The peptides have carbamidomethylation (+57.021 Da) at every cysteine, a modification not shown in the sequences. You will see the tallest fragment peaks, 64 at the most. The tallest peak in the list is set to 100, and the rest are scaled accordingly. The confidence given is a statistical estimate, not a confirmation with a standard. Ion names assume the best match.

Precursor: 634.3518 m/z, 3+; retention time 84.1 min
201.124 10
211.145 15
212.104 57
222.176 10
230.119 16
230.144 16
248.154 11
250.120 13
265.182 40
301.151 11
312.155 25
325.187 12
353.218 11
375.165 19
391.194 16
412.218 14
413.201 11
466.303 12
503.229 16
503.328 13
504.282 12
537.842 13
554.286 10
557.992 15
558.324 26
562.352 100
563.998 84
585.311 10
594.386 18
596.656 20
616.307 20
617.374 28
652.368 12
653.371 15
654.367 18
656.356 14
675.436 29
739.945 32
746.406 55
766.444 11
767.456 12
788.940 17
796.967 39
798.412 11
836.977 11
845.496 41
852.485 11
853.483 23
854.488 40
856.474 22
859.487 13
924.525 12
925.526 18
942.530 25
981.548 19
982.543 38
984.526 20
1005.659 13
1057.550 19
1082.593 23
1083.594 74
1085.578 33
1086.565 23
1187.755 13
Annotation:
y2	265.182
y5	562.352
y6	675.436
y9	1005.659
y9^2	503.328
y13^2	788.940
y15^3	596.656
b2	211.145
b3	325.187
b5	616.307
y2-NH3	248.154
y10-H3PO4^2	537.842
y11-H3PO4	1187.755
y11-H3PO4^2	594.386
y13-H3PO4^2	739.945
y14-H3PO4^2	796.967
y15-H3PO4^2	845.496
b7-H3PO4	798.412
int. PNY	375.165
int. PSIN	412.218
int. PNYQ	503.229
Top candidate: IPNYQLS(ph)PTK(+4)LPSINK(+4)
Posterior probability: 99%
Modified residues: phosphorylation on S7, a SILAC label on K10 and a SILAC label on K16
Error: +1.3 ppm
Explained intensity: 35%
Protein: Nibrin (NBN, O60934)
Protein positions: 426-441
Species: Homo sapiens
Neutral mass: 1900.034 Da
Order taken from the database: Y4-Q5, L6-S7, P8-K10, P12-I14, N15-K16

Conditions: The sample derives from Homo sapiens. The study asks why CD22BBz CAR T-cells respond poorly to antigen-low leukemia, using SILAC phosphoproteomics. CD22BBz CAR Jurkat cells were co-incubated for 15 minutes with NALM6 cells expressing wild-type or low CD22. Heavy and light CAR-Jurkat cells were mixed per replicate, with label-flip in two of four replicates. Sample details: strain: Jurkat (CD22BBz CAR clone) co-incubated with NALM6; material: cells; time: 15 min co-incubation; extract: phosphopeptides (TiO2 and Fe-NTA enrichment); fraction: high pH fraction 11. Proteolytic enzyme: trypsin. Acquired on Q Exactive HF-X with HCD.